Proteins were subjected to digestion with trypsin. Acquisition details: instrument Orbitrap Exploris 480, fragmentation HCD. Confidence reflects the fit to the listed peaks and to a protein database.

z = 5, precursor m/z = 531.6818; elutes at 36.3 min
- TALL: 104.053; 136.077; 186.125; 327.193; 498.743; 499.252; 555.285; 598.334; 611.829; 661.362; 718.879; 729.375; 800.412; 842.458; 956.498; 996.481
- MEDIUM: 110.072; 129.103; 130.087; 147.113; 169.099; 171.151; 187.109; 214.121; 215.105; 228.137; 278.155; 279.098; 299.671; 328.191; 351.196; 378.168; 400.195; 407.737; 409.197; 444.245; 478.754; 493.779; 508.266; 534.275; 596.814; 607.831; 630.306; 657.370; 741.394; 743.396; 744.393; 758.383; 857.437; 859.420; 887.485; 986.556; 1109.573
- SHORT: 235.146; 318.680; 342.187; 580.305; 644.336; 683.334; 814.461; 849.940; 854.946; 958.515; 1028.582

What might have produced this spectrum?
VVRQDMLNVYDVLLHDHVVMMK
Assignment confidence: 0.99
Could also be: none

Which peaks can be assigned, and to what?
104.053 → Imm-M
110.072 → Imm-H
129.103 → y1-H2O+
130.087 → y1-NH3+
136.077 → Imm-Y
147.113 → y1+
171.151 → a2+
186.125 → int NV-CO
187.109 → int DV-CO
214.121 → int NV
215.105 → int DV
228.137 → int LN
278.155 → y2+
279.098 → int YD
299.671 → b5++
328.191 → int DVL
378.168 → int VYD
400.195 → int RQD
409.197 → y3+
478.754 → b8++
498.743 → y8++
508.266 → y4+
555.285 → y9++
598.334 → b5+
611.829 → y10++
661.362 → y11++
718.879 → y12++
729.375 → b6+
744.393 → y6+
800.412 → y13++
814.461 → a7+
842.458 → b7+
849.940 → y14++
859.420 → y7+
956.498 → b8+
996.481 → y8+
1109.573 → y9+